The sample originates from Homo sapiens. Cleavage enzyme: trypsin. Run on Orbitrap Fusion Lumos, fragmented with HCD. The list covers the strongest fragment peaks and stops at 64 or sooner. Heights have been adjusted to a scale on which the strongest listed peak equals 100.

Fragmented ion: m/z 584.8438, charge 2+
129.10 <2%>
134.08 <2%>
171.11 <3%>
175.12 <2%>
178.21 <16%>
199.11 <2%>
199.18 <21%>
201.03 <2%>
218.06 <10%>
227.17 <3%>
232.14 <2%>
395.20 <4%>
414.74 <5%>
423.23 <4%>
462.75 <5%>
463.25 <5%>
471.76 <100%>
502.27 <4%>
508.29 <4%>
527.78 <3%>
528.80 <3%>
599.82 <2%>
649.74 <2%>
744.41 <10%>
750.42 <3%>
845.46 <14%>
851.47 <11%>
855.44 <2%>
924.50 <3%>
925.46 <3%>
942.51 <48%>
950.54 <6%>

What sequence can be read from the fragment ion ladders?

Neutral mass 1167.673 Da (precursor m/z 584.8438, 2+).

y series, C-terminal end first, starting from the mass of water plus a proton (19.018):
y1 175.12: +156.10 = R
y? 502.27: +327.15 = an unread stretch
y? 744.41: +242.14 = a gap consistent with E + L/I, or K + N
y? 845.46: +101.05 = T
y? 942.51: +97.05 = P
How far from the last y ion to MH+? 226.17 = maybe L/I + L/I

Putting the steps together: {226.17}PT{242.14}{327.15}R. This is not a full sequence.

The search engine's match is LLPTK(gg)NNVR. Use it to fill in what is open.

LL accounts for the 226.17 gap (calc. 226.168).
K(gg) accounts for the 242.14 gap (calc. 242.138).
NNV accounts for the 327.15 gap (calc. 327.154).
Its calculated mass is 1167.672 Da, and the precursor gives 1167.673.

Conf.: secure, 99%
Interpreted peaks: y_7++ 471.76, y_7 942.51, a_2 199.18, y_6 845.46, y_5 744.41, y_7-H2O++ 462.75, y_7-NH3++ 463.25, y_6++ 423.23, y_4 502.27, b_2 227.17, y_7-H2O 924.50, internal-PT-CO 171.11, y_1 175.12, internal-PT 199.11